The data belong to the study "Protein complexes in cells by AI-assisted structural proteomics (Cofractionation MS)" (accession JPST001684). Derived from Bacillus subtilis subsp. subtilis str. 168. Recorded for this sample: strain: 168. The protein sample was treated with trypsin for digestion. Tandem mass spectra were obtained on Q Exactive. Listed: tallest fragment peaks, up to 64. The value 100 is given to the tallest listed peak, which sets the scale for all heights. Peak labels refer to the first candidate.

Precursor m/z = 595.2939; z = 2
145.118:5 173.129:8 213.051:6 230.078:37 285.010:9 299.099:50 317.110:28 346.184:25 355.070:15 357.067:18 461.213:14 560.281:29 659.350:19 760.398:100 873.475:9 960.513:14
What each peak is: 346.18: y3, 461.21: y4, 560.28: y5, 659.35: y6, 760.40: y7, 873.48: y8, 960.51: y9, 230.08: b2, 317.11: b3, 213.05: b2-NH3, 299.10: b3-H2O
Top candidate: DNSITVVDNGR
Reliability: confident, 99%
Alternatives: -
PTMs: none; Formula: C47H80N16O20; Explained intensity: 86%; Cleavages seen: 7 of 10; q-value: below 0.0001; Observed mass: 1188.573 Da; Stretches of unproven order: D1-N2, N9-R11